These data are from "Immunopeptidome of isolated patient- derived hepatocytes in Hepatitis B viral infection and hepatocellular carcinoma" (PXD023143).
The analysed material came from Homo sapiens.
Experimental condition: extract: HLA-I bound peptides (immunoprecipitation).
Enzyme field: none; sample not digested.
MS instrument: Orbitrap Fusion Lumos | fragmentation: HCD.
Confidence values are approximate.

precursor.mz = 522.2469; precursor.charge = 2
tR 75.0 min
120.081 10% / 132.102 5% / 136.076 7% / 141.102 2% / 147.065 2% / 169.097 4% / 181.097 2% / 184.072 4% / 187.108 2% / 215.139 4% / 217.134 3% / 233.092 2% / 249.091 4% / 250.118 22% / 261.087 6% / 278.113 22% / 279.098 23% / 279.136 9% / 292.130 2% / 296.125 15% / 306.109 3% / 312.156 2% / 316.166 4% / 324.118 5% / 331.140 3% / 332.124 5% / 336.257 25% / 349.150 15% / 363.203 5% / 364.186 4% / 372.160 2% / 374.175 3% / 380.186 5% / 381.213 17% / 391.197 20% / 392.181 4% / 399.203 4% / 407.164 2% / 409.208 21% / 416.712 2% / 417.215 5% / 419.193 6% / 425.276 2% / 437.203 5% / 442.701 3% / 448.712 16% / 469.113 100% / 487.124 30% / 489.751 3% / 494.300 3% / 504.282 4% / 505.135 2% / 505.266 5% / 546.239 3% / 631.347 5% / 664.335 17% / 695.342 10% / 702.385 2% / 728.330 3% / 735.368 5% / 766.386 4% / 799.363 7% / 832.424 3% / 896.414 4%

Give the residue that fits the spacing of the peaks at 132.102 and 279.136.
The gap comes to 147.034. The residue that fits is methionine (M) with oxidation, residue mass 147.035.

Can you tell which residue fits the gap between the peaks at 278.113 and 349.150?
Between the peaks lies a gap of 71.037, matching alanine (A), for which the residue mass is 71.037.

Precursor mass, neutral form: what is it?
Mass (neutral) 1042.479 Da, computed as (m/z − 1.00728) × 2.

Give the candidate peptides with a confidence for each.
NYAPAFTM[Oxidation]L
Match confidence: confident

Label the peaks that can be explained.
132.102 y(1)+ | 279.136 y(2)+ | 380.186 y(3)+ | 695.342 y(6)+ | 766.386 y(7)+ | 278.113 b(2)+ | 349.150 b(3)+ | 215.139 y(2)-CH4SO+ | 631.347 y(6)-CH4SO+ | 702.385 y(7)-CH4SO+ | 261.087 b(2)-NH3+ | 331.140 b(3)-H2O+ | 332.124 b(3)-NH3+ | 250.118 a(2)+ | 316.166 internal PAF | 417.215 internal PAFT | 120.081 imm. F | 136.076 imm. Y

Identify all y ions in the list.
y1, y2, y3, y6 and y7.